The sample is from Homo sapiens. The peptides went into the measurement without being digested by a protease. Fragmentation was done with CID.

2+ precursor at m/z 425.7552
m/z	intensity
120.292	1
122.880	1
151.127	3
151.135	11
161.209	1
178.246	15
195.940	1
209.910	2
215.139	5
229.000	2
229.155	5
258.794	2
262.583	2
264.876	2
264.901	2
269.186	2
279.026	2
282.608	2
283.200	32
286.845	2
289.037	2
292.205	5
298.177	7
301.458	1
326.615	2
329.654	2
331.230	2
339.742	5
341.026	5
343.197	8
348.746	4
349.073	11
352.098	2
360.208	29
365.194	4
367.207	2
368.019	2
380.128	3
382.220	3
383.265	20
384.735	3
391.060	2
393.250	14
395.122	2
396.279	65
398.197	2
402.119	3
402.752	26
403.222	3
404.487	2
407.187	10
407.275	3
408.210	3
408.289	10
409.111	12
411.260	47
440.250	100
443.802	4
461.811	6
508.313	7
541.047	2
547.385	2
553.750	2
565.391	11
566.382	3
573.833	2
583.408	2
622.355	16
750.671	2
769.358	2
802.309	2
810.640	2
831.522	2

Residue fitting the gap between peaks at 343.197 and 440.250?
Gap: 97.053 | Match: proline (P) | Residue mass: 97.053

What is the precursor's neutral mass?
Mass (neutral) 849.496 Da, computed as (m/z − 1.00728) × 2.

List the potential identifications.
1. LPSLPGGPL, probability 90%

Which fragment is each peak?
mz,ion
229.155,y2
298.177,b3
343.197,y4
383.265,a4
393.250,b4-H2O
411.260,b4
440.250,y5
508.313,b5
622.355,b7